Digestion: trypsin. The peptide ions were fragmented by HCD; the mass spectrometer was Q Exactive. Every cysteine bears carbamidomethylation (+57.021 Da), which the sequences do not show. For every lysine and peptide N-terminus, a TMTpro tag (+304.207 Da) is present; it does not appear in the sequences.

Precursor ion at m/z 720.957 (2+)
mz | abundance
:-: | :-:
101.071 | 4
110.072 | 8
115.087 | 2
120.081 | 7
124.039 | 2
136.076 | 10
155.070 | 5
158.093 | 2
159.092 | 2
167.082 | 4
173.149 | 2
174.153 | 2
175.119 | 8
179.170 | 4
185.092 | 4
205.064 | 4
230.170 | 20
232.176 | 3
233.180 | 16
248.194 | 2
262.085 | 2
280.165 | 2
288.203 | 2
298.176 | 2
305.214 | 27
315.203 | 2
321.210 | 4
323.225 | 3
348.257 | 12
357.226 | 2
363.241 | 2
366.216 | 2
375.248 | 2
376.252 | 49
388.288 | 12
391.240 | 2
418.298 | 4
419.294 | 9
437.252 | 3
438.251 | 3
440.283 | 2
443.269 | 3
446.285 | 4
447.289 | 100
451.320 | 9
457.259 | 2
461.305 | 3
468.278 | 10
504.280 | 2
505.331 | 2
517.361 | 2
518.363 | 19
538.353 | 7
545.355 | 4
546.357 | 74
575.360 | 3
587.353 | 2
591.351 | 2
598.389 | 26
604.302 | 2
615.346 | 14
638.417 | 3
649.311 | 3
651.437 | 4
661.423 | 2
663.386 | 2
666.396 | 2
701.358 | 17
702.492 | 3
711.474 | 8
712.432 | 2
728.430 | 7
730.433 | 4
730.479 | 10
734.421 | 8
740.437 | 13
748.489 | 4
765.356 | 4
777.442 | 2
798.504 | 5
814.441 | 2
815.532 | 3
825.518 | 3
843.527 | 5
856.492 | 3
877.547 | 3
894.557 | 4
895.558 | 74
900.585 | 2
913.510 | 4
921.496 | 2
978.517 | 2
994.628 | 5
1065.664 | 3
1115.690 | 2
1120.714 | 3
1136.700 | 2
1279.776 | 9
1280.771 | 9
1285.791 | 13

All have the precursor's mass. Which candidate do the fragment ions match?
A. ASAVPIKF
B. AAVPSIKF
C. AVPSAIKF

B, sequence AAVPSIKF.

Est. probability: 0.99
Fragment annotation: 447.289 (b2), 546.357 (b3), 895.558 (y5), 376.252 (b1), 305.214 (cleaved tag), 598.389 (y2), 518.363 (a3), 348.257 (a1), 730.479 (int. PSIK), 419.294 (a2), 711.474 (y3), 120.081 (imm. F), 798.504 (y4), 994.628 (y6), 843.527 (b6), 185.092 (int. PS), 167.082 (int. PS-H2O), 877.547 (y5-H2O), 1065.664 (y7), 638.417 (b7²⁺), 825.518 (b6-H2O), 815.532 (a6), 280.165 (int. PSI-H2O), 391.240 (y4-NH3²⁺), 298.176 (int. PSI)